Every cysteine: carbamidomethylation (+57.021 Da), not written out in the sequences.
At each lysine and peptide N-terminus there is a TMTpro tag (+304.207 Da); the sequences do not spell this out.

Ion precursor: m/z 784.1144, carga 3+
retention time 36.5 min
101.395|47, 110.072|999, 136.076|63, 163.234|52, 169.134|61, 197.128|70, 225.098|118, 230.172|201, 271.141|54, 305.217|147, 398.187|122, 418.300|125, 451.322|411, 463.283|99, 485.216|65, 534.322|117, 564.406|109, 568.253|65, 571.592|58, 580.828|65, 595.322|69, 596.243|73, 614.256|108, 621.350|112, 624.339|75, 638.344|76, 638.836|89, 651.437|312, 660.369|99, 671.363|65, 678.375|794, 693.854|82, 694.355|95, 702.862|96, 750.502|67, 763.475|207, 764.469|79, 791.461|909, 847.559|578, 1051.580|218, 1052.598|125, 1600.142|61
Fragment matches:
* 451.322 = y1+
* 564.406 = y2+
* 651.437 = y3+
* 750.502 = y4+
* 847.559 = y5+
* 463.283 = b2+
* 534.322 = b3+
* 621.350 = b4+
* 678.375 = b5+
* 791.461 = b6+
* 1051.580 = b8+
* 638.344 = b10++
* 702.862 = b11++
* 660.369 = b5-H2O+
* 693.854 = b11-H2O++
* 169.134 = int. VP-CO
* 197.128 = int. VP
* 225.098 = int. HS
* 485.216 = int. PYHS
* 614.256 = int. PYHSE
* 110.072 = imm H
* 136.076 = imm Y
* 305.217 = tag ion
* 694.355 = b11-H2O++ M+1
Best hit: SAASGIPYHSEVPVSLK (high, 99%)
Mods: only the fixed ones
Chemical formula: C94[13C]14H174N22[15N]4O31
Calculated mass: 2349.3189 Da
Precursor mass error: +1.0 ppm
Intensity explained: 78%
Source protein: Spectrin beta chain, non-erythrocytic 1 (Sptbn1, Q62261)
Residues: 2241-2257

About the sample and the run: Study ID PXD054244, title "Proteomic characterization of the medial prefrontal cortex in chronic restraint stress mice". Sample from Mus musculus. Experimental condition: material: medial prefrontal cortex. The protein sample was treated with trypsin for digestion. Spectra from Orbitrap Fusion Lumos.